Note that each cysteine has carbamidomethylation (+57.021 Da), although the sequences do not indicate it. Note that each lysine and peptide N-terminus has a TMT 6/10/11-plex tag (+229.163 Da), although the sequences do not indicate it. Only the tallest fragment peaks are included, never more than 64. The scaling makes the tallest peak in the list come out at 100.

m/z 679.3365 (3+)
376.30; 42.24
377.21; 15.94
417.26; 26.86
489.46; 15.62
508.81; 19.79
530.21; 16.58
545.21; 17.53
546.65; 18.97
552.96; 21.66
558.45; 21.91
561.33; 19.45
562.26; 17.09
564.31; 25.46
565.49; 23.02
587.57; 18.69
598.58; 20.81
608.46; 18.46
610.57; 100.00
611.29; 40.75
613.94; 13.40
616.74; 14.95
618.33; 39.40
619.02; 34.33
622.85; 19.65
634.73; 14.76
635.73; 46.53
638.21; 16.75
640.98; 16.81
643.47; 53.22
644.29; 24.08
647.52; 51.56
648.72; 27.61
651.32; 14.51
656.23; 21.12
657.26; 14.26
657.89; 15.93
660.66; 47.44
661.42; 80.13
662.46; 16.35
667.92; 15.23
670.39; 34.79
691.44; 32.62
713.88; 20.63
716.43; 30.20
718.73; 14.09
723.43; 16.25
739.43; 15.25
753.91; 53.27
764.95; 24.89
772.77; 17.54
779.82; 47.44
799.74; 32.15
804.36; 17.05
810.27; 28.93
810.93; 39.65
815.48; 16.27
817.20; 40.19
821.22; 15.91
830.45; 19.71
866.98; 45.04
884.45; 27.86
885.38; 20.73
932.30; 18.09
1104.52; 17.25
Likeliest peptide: NSMEIQCEVDALLER
Confidence: very likely
Alternatives: -
Matched intensity: 24%; Bond coverage: 8 of 14; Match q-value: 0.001; Observed mass: 2034.988 Da; Residues whose order the peaks leave open: N1-E4, C7-E8, D10-A11, E14-R15
Ions assigned:
417.26  y3
530.21  y4
716.43  y6
815.48  y7
1104.52  y9
552.96  y9++
616.74  y10++
691.44  b4
804.36  b5
932.30  b6
611.29  b8++
660.66  b9++
753.91  b11++
866.98  b13++
545.21  b3-NH3

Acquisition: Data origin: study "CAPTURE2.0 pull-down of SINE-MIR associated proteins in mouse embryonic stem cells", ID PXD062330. The sample was obtained from Mus musculus. Conditions of this sample: strain: embryonic stem cells; material: cells; extract: CAPTURE2.0 biotin pull-down (biotinylated dCas9 with MIR-targeting sgRNAs). Proteolytic enzyme: trypsin. Data were collected with CID fragmentation on Orbitrap Eclipse. Expect fragment mass errors of up to 0.5 m/z.